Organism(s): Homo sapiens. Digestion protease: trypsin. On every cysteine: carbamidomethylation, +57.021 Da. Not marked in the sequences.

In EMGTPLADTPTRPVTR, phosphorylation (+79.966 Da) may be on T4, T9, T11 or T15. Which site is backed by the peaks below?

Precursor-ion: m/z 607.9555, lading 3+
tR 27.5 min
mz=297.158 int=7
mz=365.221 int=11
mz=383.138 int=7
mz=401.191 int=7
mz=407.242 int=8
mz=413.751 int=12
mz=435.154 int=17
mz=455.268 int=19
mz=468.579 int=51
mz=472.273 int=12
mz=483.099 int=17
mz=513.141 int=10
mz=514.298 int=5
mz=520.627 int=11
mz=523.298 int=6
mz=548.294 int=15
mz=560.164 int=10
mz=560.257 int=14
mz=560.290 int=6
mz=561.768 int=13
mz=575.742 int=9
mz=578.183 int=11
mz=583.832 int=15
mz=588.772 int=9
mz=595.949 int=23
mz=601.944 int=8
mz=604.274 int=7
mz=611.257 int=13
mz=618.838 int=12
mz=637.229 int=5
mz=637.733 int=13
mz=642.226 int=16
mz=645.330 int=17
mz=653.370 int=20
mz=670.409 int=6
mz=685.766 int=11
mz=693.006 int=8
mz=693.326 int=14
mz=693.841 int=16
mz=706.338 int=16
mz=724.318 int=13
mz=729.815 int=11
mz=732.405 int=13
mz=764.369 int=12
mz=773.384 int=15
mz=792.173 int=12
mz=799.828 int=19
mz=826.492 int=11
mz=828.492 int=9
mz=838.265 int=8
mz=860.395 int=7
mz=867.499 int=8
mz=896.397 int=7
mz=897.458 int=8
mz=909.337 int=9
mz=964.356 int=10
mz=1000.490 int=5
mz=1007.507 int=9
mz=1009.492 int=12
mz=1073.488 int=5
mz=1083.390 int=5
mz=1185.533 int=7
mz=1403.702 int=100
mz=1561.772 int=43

T9 bears the modification, and the peptide is EMGTPLADT[Phospho]PTRPVTR. Localization to T9 is in line with y6(2+) at 365.221, y7(2+) at 413.751 and y7 at 826.492; localization to T11 is not. Judged by y9(2+) at 561.768, y8 at 1007.507 and y12 at 1403.702, the fit is to T9 and not to T4. On the basis of y6(2+) at 365.221, y7(2+) at 413.751 and b13(2+) at 724.318, the site that fits is T9, not T15.

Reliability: very high, 98%
Labelled peaks:
ion	m/z
y12	1403.702
y14	1561.772
y12-98(2+)	653.370
y12-17(2+)	693.841
y10-98(2+)	548.294
y14-98(2+)	732.405
y9(2+)	561.768
b13(2+)	724.318
y7(2+)	413.751
y6(2+)	365.221
y7	826.492
y10-17(2+)	588.772
y8	1007.507